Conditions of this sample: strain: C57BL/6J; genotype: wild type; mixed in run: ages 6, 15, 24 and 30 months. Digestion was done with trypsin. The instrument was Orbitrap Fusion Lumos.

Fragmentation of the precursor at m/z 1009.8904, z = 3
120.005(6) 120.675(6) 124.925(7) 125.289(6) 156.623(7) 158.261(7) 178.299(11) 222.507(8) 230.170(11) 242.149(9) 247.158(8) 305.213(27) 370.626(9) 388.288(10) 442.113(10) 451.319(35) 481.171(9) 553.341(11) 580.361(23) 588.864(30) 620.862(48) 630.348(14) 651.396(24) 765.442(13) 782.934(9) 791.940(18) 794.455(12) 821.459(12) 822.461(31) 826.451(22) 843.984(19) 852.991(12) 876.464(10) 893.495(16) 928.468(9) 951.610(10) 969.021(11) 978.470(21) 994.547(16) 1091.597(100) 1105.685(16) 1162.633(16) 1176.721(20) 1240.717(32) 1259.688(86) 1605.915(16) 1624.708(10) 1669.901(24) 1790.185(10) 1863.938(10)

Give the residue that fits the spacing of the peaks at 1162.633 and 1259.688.
gap=97.055; residue=proline (P); residue mass=97.053

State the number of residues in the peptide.
Number of residues: 22.

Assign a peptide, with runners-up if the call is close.
[TMTpro]-VK[TMTpro]DM[Oxidation]AAPGTSSVPAPTAGNAEK[TMTpro]
Chance of being right: 0.99

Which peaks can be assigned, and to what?
y8 1091.60 | y10 1259.69 | b6++ 620.86 | y1 451.32 | b6 1240.72 | y5 822.46 | cleaved tag 305.21 | y3 651.40 | b11 1669.90 | y2 580.36 | b11-H2O++ 826.45 | b6-CH4SO 1176.72 | b10++ 791.94 | y7 994.55 | y6 893.50 | b5-CH4SO 1105.69 | y9 1162.63 | y10++ 630.35 | y4 765.44 | y6-NH3 876.46 | b3 951.61 | b10-H2O++ 782.93

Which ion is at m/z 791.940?
m/z 791.940 is b10++: the first 10 residues (VKDMAAPGTS), charge 2+.